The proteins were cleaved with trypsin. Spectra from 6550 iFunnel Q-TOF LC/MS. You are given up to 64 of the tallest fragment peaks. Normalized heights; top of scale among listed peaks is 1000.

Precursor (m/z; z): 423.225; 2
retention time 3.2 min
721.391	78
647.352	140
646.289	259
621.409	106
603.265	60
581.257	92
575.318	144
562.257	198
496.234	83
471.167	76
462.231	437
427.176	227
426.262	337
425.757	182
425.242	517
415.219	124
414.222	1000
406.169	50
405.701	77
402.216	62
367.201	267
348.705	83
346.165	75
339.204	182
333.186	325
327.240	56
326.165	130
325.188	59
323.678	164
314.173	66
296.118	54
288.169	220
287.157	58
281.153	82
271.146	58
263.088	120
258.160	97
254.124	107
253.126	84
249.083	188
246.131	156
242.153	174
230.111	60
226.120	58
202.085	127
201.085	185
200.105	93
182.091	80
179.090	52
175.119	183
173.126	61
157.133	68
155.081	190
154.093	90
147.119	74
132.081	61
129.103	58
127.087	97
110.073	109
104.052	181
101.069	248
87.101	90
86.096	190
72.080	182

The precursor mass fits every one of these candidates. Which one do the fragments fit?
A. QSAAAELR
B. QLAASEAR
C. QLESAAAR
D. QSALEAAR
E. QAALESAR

E.

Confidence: 98%
Explained peaks: 414.222 prec-H2O^2 | 462.231 y4 | 333.186 y3 | 367.201 b4-NH3 | 86.096 Imm-L/I | 175.119 y1 | 323.678 y6^2 | 575.318 y5 | 200.105 b2 | 253.126 b3-H2O | 496.234 b5-NH3 | 182.091 b2-H2O | 314.173 int ALE